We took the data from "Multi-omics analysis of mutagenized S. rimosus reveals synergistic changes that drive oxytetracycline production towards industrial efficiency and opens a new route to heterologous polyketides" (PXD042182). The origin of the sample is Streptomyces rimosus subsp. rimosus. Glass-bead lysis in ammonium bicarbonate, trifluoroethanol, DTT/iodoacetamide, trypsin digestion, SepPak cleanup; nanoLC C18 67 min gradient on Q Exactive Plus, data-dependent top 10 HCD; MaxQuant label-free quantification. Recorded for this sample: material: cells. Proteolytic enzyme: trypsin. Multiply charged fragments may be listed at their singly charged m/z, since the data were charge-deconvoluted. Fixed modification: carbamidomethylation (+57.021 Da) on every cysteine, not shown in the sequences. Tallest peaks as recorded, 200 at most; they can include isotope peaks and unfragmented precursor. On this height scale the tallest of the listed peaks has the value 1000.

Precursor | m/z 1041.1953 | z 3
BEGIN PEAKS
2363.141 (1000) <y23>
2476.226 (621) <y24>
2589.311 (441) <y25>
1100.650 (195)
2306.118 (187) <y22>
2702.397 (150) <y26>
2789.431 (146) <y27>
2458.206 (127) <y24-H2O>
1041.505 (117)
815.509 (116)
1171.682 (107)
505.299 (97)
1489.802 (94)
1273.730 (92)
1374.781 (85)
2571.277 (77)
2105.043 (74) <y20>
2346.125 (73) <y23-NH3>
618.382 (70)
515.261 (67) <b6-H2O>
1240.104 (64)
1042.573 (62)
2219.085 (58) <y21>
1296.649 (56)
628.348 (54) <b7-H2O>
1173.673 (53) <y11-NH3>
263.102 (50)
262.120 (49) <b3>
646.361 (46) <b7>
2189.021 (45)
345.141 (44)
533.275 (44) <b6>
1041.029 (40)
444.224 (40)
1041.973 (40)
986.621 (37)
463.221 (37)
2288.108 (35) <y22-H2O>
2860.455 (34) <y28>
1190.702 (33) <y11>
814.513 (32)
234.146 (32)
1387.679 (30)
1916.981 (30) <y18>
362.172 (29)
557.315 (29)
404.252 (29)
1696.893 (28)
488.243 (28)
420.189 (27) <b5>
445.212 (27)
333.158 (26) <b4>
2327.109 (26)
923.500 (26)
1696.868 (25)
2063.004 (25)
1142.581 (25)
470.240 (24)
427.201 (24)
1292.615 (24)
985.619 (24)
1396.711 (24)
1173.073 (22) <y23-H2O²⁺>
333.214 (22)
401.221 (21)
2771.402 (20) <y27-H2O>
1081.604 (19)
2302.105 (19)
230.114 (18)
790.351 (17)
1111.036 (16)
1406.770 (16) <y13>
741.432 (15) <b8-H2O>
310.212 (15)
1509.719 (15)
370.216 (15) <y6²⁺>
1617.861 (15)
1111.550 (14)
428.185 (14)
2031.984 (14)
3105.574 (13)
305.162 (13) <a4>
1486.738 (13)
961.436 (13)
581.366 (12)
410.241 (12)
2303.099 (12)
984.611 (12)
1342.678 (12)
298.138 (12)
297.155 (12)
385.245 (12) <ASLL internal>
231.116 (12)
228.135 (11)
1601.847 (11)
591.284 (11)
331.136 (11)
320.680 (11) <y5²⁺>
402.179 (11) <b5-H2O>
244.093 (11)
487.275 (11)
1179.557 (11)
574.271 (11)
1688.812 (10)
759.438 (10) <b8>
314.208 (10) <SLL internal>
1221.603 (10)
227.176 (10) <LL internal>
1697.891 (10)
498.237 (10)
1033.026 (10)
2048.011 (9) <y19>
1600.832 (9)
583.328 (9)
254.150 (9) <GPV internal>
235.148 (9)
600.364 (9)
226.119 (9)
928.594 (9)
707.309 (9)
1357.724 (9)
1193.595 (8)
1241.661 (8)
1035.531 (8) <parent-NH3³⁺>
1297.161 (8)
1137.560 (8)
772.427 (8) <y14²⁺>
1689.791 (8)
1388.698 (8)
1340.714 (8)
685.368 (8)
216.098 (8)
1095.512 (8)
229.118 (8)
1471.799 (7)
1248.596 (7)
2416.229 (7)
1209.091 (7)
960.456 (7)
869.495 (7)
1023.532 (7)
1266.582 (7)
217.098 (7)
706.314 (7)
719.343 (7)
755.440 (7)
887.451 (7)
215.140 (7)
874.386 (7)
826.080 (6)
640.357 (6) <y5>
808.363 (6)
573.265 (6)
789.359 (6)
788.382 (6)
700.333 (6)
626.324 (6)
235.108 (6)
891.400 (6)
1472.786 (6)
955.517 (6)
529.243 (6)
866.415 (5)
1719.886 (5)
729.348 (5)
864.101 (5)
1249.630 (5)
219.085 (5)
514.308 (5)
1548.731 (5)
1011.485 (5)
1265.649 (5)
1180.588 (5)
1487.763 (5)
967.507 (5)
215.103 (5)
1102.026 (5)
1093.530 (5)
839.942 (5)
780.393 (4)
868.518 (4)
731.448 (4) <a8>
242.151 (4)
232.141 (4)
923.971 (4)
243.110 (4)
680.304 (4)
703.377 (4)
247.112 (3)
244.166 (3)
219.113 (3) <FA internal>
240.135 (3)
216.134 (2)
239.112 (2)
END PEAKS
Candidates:
* GGFASLLLGSNGMACAAHSEGPVVVVPRPDR: 90%
Formula: C134H217N41O41S2; Monoisotopic mass: 3120.5597 Da; Precursor error: +1.4 ppm; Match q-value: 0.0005; Species: Streptomyces rimosus; Measured neutral mass: 3120.564 Da; Order not fixed by the main ion series: G1-F3, A14-A17, S19-E20, G21-V25, P27-R31